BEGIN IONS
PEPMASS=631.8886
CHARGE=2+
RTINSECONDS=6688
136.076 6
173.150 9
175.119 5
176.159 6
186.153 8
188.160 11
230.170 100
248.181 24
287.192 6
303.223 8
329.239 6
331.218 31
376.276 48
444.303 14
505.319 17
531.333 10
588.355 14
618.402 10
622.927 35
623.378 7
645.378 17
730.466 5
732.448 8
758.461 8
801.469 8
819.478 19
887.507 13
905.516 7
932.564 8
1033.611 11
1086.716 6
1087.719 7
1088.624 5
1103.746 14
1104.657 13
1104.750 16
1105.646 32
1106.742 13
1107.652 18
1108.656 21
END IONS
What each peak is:
ion	m/z
y1 +K[TMT6plex]	376.276
y2 +E	505.319
y3 +L	618.402
y4 +N	732.448
y5 +S	819.478
y6 +L	932.564
b1 +[TMT6plex]-T	331.218
b2 +L	444.303
b3 +S	531.333
b4 +N	645.378
b5 +L	758.461
b6 +E	887.507
y5-H2O	801.469
a1	303.223
a5	730.466
parent-NH3(2+)	623.378
intact tag	230.170
Interpretation: [TMT6plex]-TLSNLEK[TMT6plex]
Posterior probability: 99%
Molecular formula: C50[13C]8H101N11[15N]2O17
Calculated monoisotopic mass: 1261.7647 Da
Precursor error: -1.7 ppm
Explained intensity: 53%
From protein: Coiled-coil domain-containing protein 22 (CCDC22, O60826)
Location: 599-605
Species: Homo sapiens

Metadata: Derived from Homo sapiens. Conditions of this sample: material: lung tissue; clinical group: never-smoker lung adenocarcinoma without EGFR or ALK alteration; extract: tryptic peptides, high-pH reversed-phase fraction, global proteome; fraction: 6. For digestion, trypsin was used. Run on Q Exactive, fragmented with HCD.